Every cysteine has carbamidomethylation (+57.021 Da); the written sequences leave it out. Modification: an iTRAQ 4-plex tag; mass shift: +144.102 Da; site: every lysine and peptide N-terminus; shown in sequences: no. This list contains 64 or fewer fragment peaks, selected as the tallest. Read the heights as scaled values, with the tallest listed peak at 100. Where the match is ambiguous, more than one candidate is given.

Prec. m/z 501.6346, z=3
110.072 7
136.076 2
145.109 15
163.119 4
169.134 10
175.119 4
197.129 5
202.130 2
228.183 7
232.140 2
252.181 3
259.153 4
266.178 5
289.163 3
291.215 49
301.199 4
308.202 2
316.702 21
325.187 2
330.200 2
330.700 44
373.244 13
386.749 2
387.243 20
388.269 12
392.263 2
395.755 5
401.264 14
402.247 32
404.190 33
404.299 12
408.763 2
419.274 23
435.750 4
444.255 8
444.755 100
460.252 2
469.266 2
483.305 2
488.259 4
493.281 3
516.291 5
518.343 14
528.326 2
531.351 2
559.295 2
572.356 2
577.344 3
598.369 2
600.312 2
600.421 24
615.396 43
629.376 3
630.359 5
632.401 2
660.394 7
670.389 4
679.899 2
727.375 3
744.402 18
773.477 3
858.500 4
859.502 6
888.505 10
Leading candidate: NKELDPVQK
ID confidence: almost certain
Formula: C58[13C]9H115N16[15N]3O19 | Monoisotopic mass: 1501.8830 Da | Precursor mass error: -0.7 ppm | Intensity explained: 64% | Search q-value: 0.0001 | Neutral mass: 1501.882 Da | Stretches of unproven order: none
Fragment annotation: tag ion (145.109); internal PV-CO (169.134); internal PV (197.129); b1 (259.153); b2^2 (266.178); y1 (291.215); y4^2 (308.202); internal PVQ (325.187); b3^2 (330.700); b4^2 (387.243); y2-H2O (401.264); y2-NH3 (402.247); y2 (419.274); b5-H2O^2 (435.750); b5^2 (444.755); b6^2 (493.281); y3 (518.343); b2 (531.351); y4-NH3 (598.369); y4 (615.396); internal KELD (630.359); a3 (632.401); b3 (660.394); b4 (773.477); b5 (888.505)

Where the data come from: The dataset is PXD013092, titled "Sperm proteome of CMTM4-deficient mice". Sample from Mus musculus. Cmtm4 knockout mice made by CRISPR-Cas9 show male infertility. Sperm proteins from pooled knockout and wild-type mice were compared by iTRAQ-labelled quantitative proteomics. Recorded for this sample: material: sperm; itraq mix: Cmtm4 knockout and wild type. Protease used: trypsin. Mass spectrometer: Q Exactive.